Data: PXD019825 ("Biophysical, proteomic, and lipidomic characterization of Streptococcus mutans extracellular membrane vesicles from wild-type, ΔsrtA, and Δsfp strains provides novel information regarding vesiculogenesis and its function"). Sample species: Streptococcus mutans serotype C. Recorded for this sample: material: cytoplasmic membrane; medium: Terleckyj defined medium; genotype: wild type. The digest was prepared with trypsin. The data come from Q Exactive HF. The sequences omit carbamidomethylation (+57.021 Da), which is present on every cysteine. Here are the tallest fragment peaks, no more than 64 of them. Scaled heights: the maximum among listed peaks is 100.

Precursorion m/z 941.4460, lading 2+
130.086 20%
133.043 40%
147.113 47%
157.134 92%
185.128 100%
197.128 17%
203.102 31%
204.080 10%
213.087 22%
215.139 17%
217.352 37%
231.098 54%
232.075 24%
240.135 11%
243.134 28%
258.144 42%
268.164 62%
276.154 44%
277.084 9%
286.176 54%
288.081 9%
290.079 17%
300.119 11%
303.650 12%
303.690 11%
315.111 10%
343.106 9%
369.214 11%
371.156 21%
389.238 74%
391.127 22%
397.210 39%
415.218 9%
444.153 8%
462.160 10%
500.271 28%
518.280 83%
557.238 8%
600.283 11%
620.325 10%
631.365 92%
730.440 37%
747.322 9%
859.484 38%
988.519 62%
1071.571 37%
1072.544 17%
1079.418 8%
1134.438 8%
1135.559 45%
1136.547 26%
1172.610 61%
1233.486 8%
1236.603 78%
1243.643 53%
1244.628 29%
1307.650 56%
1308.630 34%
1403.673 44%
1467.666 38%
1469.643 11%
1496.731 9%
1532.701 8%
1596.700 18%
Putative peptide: ALTECATM[+15.9949]EEVLELEK
How sure: 0.99
Close rivals: none close
Modified residues: oxidation on M8; Chemical formula: C78H132N18O31S2; Calculated monoisotopic mass: 1880.8747 Da; Error: +1.4 ppm; Matched intensity: 81%; Order not fixed by the main ion series: A1-L2
Annotation: 185.128 b2+, 157.134 a2+, 631.365 y5+, 518.280 y4+, 1236.603 y10+, 389.238 y3+, 988.519 y8+, 268.164 b3-H2O+, 1172.610 y10-CH4SO+, 1307.650 y11+, 286.176 b3+, 231.098 int(TE), 1243.643 y11-CH4SO+, 147.113 y1+, 1135.559 y9+, 276.154 y2+, 1403.673 y12-CH4SO+, 258.144 y2-H2O+, 133.043 imm C(cam), 397.210 b4-H2O+, 1467.666 y12+, 859.484 y7+, 730.440 y6+, 203.102 int(TE-CO), 243.134 int(LE), 500.271 y4-H2O+, 232.075 int(CA), 213.087 int(TE-H2O), 391.127 int(TEC), 130.086 y1-NH3+, 1596.700 y13+, 290.079 int(EC), 197.128 int(LT-H2O), 215.139 int(LT), 204.080 int(CA-CO), 415.218 b4+, 277.084 int(M[+15.9949]E), 1134.438 b10-H2O+, 557.238 b5-H2O+